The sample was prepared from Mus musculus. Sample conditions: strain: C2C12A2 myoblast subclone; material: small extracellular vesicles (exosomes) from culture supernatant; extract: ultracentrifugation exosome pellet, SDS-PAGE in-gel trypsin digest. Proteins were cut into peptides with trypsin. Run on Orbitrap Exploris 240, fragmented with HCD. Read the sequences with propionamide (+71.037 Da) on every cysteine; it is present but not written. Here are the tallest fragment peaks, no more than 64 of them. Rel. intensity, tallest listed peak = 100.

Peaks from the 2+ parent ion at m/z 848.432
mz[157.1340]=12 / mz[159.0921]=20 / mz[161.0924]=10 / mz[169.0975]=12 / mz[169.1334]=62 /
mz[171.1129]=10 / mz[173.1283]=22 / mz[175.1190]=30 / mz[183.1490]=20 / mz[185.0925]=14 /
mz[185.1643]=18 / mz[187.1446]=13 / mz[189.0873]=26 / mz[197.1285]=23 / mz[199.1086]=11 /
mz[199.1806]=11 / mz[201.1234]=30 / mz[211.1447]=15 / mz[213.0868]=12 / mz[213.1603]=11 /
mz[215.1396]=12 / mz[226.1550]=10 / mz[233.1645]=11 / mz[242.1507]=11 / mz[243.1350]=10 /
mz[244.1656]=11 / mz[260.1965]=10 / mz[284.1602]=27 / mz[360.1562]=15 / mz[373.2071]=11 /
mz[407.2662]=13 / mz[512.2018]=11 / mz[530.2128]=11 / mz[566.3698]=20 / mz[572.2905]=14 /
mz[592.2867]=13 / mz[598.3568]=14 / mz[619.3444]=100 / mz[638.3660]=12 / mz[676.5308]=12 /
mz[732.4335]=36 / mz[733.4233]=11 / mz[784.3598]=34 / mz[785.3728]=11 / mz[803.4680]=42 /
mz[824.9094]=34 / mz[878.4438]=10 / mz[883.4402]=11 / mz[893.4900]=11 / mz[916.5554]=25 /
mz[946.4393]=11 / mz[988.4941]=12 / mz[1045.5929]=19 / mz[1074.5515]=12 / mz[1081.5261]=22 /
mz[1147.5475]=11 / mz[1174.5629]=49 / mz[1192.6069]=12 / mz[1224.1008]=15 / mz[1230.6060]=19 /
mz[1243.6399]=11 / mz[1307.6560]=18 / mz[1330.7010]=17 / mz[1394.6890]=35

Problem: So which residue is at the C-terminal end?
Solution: Lysine, symbol K.

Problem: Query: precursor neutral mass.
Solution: A neutral mass of 1694.849 Da follows from (m/z − 1.00728) × 2.

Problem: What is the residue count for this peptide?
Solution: 15 residues long.

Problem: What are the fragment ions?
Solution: 260.1965 y2, 407.2662 y3, 619.3444 y5, 732.4335 y6, 803.4680 y7, 916.5554 y8, 1045.5929 y9, 1307.6560 y11, 1394.6890 y12, 189.0873 b2, 1174.5629 b11, 284.1602 b3-H2O, 161.0924 a2, 360.1562 int. PDF

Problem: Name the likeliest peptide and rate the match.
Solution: TSISDM[+15.9949]ELALPDFLK (confidence 0.99)

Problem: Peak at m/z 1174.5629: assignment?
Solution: The peak at m/z 1174.5629 comes from b11, that is, the first 11 residues (TSISDMELALP), charge 1+.

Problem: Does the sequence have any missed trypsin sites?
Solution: Zero.